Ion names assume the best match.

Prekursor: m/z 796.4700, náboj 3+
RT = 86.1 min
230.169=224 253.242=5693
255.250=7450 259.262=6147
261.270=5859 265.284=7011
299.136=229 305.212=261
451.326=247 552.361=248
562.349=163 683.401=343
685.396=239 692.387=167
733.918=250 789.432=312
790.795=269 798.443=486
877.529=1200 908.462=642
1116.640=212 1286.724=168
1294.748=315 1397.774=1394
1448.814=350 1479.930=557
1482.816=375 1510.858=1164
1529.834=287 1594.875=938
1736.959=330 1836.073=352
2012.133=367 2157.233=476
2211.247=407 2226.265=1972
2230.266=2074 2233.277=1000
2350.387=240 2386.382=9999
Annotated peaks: 451.33 is y1 | 552.36 is y2 | 877.53 is y5 | 1479.93 is y8 | 2012.13 is y13 | 692.39 is b4 | 908.46 is b6 | 1397.77 is b8 | 1510.86 is b9 | 1736.96 is b11 | 790.80 is prec-NH3^3 | 305.21 is whole tag
Sequence: [TMTpro]-ASQTTDGK[TMTpro]LPEVTK[TMTpro]
Posterior probability: 0.90
Other contenders: -
PTMs: a TMTpro tag on the N-terminus, a TMTpro tag on K8 and a TMTpro tag on K14
Elemental formula: C86[13C]21H182N20[15N]6O33
Calculated mass: 2386.3889 Da
Mass error: -0.3 ppm
Explained intensity: 11%
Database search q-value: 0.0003
Observed mass: 2386.388 Da

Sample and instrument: Species of origin: Cricetulus griseus. Sample conditions: run type: fraction series; strain: CHO-K1 GS; material: cells; extract: tryptic peptides, high pH reversed-phase fraction; fraction: fraction 3. Proteins were proteolysed with trypsin. Measured on timsTOF Pro.